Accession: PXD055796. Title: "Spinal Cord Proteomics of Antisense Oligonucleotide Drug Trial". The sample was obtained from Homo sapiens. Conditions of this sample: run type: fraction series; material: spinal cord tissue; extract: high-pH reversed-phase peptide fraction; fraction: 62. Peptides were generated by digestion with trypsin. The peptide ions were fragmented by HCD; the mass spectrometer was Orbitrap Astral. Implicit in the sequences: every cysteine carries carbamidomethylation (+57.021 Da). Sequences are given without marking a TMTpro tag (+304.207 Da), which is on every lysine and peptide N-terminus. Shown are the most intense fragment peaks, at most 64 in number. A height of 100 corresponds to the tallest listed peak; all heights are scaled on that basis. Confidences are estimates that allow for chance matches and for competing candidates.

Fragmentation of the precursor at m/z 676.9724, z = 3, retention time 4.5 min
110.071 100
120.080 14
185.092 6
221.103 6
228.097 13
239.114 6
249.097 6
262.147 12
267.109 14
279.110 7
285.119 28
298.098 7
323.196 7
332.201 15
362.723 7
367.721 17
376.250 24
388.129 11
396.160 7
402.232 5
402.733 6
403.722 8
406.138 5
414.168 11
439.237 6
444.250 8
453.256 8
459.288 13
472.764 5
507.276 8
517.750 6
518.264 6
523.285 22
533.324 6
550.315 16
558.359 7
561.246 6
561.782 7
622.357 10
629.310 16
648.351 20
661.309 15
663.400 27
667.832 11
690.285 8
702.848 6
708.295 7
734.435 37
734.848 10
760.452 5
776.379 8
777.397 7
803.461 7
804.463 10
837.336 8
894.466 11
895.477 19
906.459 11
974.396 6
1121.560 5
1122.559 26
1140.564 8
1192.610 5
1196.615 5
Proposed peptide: AM[Oxidation]VTTACHEFFEHE - 99%
Modifications: oxidation on M2
Molecular formula: C82[13C]7H130N20[15N]2O28S2
Calculated mass: 2027.9042 Da
Precursor mass error: -4.3 ppm
Explained intensity: 42%
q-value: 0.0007
Measured neutral mass: 2027.895 Da
Peptide ends: one end was not made by the enzyme
Order not fixed by the main ion series: T4-A6, H13-E14
Interpreted peaks:
  285.119 y(2)
  414.168 y(3)
  708.295 y(5)
  837.336 y(6)
  974.396 y(7)
  376.250 b(1)
  523.285 b(2)
  622.357 b(3)
  895.477 b(6)
  661.309 b(9)(2+)
  734.848 b(10)(2+)
  267.109 y(2)-H2O
  690.285 y(5)-H2O
  459.288 b(2)-CH4SO
  558.359 b(3)-CH4SO
  760.452 b(5)-CH4SO
  561.246 internal-HEFF
  110.071 Imm-H
  120.080 Imm-F